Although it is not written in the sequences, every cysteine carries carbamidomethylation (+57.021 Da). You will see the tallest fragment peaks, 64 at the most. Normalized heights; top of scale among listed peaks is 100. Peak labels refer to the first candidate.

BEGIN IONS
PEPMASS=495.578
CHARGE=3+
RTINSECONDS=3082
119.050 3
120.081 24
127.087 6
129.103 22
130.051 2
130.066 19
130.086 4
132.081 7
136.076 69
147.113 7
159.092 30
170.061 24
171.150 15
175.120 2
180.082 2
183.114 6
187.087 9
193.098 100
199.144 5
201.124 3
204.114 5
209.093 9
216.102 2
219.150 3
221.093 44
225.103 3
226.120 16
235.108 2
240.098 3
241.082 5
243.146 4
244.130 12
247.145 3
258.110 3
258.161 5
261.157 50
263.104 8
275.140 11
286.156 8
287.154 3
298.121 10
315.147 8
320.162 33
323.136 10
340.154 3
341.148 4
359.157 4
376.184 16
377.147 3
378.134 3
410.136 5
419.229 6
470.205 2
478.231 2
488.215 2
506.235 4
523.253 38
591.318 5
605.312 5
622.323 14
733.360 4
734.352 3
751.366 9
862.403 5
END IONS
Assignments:
147.113: y1
261.157: y2
376.184: y3
523.253: y4
622.323: y5
751.366: y6
221.093: b2
320.162: b3
419.229: b4
605.312: b5
734.352: b6
129.103: y1-H2O
130.086: y1-NH3
243.146: y2-H2O
244.130: y2-NH3
359.157: y3-NH3
180.082: y3-NH3 2+
733.360: y6-H2O
862.403: y7-H2O
193.098: a2
171.150: internal VV-CO
199.144: internal VV
219.150: internal VF-CO
235.108: internal FD-CO
247.145: internal VF
258.161: internal VW-CO
263.104: internal FD
286.156: internal VW
377.147: internal FDN
120.081: imm. F
136.076: imm. Y
159.092: imm. W
Assignment: GYVVWQ[Deamidated]EVFDNK, probability 65%; or GYVVWQEVFDNK as its M+1 isotope, probability 25%
Protein's organism: Homo sapiens; Measured neutral mass: 1483.712 Da

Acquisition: Material from Homo sapiens was analysed. Proteins were subjected to digestion with trypsin. Fragmentation used: HCD.